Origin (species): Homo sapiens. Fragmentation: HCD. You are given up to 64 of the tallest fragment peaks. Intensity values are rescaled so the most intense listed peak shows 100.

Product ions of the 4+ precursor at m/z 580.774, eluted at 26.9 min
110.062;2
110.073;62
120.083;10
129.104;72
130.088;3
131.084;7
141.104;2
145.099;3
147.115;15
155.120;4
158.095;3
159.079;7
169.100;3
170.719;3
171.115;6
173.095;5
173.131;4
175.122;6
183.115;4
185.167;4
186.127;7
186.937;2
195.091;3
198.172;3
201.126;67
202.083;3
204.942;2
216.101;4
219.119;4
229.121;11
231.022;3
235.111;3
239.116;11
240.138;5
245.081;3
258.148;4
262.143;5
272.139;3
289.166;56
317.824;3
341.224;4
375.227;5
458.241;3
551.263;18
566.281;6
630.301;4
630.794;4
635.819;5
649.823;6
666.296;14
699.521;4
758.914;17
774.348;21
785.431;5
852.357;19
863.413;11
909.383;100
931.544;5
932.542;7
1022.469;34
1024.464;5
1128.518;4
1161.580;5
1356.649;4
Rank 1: (+42.01)-VFEVKATAGDTHLGGEDFDNR
How sure: 0.90
PTMs: acetylation on the N-terminus
Formula: C100H150N28O36
Monoisotopic mass: 2319.0768 Da
Share of listed intensity explained: 61%
Precursor neutral mass: 2319.067 Da
What each peak is:
- 110.073: imm. H
- 120.083: imm. F
- 145.099: int(AT-CO)
- 158.095: y1-NH3
- 171.115: int(LG)
- 173.095: int(AT)
- 175.122: y1
- 201.126: int(EV-CO)
- 229.121: int(EV)
- 239.116: int(TH)
- 245.081: int(ED)
- 272.139: y2-NH3
- 289.166: y2
- 551.263: y4
- 630.794: y11++
- 649.823: b12++
- 666.296: y5
- 852.357: y7
- 909.383: y8
- 1022.469: y9
- 1161.580: b11